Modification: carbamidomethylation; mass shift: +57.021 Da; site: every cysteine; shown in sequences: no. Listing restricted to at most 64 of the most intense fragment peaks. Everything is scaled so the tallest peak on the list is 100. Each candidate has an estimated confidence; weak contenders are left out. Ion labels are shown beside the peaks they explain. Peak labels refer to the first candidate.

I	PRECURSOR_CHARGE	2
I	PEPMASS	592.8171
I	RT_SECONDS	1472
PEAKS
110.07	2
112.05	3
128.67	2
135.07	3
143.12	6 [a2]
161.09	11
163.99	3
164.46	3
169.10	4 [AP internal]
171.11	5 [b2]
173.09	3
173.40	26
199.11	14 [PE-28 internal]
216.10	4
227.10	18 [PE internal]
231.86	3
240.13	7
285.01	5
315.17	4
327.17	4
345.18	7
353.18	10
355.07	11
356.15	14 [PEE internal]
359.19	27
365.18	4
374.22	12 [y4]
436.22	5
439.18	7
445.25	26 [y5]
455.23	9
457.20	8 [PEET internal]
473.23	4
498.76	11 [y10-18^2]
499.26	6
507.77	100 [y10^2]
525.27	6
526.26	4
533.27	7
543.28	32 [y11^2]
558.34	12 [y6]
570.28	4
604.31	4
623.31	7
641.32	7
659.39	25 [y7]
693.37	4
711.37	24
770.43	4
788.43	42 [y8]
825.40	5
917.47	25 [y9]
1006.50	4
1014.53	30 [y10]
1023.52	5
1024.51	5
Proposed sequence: VAPEETIAGAAR
Posterior probability: 99%
Alternative assignments: none close
Monoisotopic mass: 1183.6197 Da; Mass error: -0.0 ppm; Intensity explained: 59%; Bonds covered: 8 of 11; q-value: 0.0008; Protein: 2-succinyl-5-enolpyruvyl-6-hydroxy-3-cyclohexene-1-carboxylate synthase (menD, A0A0D8FS97); Specificity: one end was not made by the enzyme; Residues the ladder does not order: G9-R12

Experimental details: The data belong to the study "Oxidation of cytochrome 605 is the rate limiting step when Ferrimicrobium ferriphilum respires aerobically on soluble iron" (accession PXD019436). The material is from Ferrimicrobium acidiphilum DSM 19497. Sample conditions: run type: fraction series; strain: DSM 19497; material: cells; fraction: basic reverse phase fraction 04. Enzyme used for proteolysis: trypsin. These are HCD spectra acquired on Orbitrap Fusion.